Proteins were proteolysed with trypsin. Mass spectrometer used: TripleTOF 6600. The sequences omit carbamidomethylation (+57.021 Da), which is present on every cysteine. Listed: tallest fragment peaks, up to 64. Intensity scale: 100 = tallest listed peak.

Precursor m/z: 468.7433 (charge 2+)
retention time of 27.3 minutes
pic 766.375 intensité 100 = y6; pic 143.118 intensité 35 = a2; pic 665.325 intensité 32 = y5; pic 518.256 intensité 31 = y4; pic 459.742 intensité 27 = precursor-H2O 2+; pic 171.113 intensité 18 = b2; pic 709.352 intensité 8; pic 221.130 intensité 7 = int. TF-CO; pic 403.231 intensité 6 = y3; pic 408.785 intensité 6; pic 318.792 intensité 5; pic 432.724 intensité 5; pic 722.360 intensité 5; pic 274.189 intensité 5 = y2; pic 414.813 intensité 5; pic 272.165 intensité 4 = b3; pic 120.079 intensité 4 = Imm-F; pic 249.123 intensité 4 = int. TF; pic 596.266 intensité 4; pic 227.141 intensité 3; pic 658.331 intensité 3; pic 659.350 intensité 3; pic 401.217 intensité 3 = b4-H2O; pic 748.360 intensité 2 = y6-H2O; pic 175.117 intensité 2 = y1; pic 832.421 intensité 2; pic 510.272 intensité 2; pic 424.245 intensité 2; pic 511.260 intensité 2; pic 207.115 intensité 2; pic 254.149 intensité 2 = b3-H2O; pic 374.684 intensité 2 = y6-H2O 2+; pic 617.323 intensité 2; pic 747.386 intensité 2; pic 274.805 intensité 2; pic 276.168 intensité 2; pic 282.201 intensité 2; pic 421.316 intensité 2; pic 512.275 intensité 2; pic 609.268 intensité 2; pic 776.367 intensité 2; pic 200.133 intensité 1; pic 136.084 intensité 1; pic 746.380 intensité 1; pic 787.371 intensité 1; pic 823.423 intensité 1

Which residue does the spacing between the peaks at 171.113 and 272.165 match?
The distance between the peaks is 101.052, which fits the residue mass of threonine (T), 101.048.

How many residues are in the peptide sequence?
Peptide length = 8 residues.

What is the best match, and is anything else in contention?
{"GITFDEVR": "very strong, 99%"}

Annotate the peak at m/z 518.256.
The peak at m/z 518.256 is y4: the last 4 residues (DEVR), charge 1+.

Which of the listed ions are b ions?
b2 and b3.

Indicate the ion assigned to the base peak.
The identity of the m/z 766.375 peak is y6: the last 6 residues (TFDEVR), charge 1+.